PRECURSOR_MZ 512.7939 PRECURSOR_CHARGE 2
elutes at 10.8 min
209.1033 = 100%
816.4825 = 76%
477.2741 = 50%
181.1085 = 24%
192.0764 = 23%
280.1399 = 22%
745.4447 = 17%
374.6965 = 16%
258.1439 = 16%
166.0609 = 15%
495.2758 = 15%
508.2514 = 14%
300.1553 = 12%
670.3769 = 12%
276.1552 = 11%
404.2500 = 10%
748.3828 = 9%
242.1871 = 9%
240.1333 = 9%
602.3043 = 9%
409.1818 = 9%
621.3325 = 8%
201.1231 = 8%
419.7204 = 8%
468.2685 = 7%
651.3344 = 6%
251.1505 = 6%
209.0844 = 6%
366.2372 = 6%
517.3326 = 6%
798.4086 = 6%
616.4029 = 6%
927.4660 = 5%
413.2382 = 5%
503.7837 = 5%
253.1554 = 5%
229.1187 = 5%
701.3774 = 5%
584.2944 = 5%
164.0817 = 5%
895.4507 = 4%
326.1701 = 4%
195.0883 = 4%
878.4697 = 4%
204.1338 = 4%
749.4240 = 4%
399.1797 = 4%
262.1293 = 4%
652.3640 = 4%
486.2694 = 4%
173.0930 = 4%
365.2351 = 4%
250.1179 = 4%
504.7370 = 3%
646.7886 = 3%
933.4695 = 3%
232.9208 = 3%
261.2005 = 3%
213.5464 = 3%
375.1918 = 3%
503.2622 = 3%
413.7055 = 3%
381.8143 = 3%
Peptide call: AHAEVLKEK (0.99)
Molecular formula: C45H77N13O14; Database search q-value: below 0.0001; Species: Aquifex aeolicus; Measured neutral mass: 1023.573 Da; Stretches of unproven order: none
Peak annotations:
209.1033 = 100% (b2)
816.4825 = 76% (y7)
477.2741 = 50% (y8²⁺)
181.1085 = 24% (a2)
192.0764 = 23% (unassigned)
280.1399 = 22% (b3)
745.4447 = 17% (y6)
374.6965 = 16% (unassigned)
258.1439 = 16% (y2-H2O)
166.0609 = 15% (unassigned)
495.2758 = 15% (unassigned)
508.2514 = 14% (b5)
300.1553 = 12% (int. AEV)
670.3769 = 12% (unassigned)
276.1552 = 11% (y2)
404.2500 = 10% (y3)
748.3828 = 9% (unassigned)
242.1871 = 9% (int. LK)
240.1333 = 9% (unassigned)
602.3043 = 9% (unassigned)
409.1818 = 9% (b4)
621.3325 = 8% (b6)
201.1231 = 8% (int. EV-CO)
419.7204 = 8% (unassigned)
468.2685 = 7% (y8-H2O²⁺)
651.3344 = 6% (unassigned)
251.1505 = 6% (unassigned)
209.0844 = 6% (unassigned)
366.2372 = 6% (unassigned)
517.3326 = 6% (y4)
798.4086 = 6% (unassigned)
616.4029 = 6% (y5)
927.4660 = 5% (unassigned)
413.2382 = 5% (int. AEVL)
503.7837 = 5% (p-H2O²⁺)
253.1554 = 5% (unassigned)
229.1187 = 5% (int. EV)
701.3774 = 5% (unassigned)
584.2944 = 5% (unassigned)
164.0817 = 5% (unassigned)
895.4507 = 4% (unassigned)
326.1701 = 4% (unassigned)
195.0883 = 4% (unassigned)
878.4697 = 4% (b8)
204.1338 = 4% (unassigned)
749.4240 = 4% (b7)
399.1797 = 4% (unassigned)
262.1293 = 4% (b3-H2O)
652.3640 = 4% (unassigned)
486.2694 = 4% (unassigned)
173.0930 = 4% (unassigned)
365.2351 = 4% (unassigned)
250.1179 = 4% (unassigned)
504.7370 = 3% (unassigned)
646.7886 = 3% (unassigned)
933.4695 = 3% (unassigned)
232.9208 = 3% (unassigned)
261.2005 = 3% (unassigned)
213.5464 = 3% (unassigned)
375.1918 = 3% (unassigned)
503.2622 = 3% (unassigned)
413.7055 = 3% (unassigned)
381.8143 = 3% (unassigned)

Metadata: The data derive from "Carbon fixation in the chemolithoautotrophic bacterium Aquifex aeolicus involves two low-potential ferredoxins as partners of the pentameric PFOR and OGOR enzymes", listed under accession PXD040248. Sample: Aquifex aeolicus. Cells lysed, total soluble and membrane proteins solubilised in 5% SDS, trypsin digested on S-Trap micro columns; nano-LC C18 (EASY-spray) on Q Exactive Plus, top-10 data-dependent acquisition, Proteome Discoverer/Sequest search. The proteins had been digested by trypsin. Fragmentation method: HCD.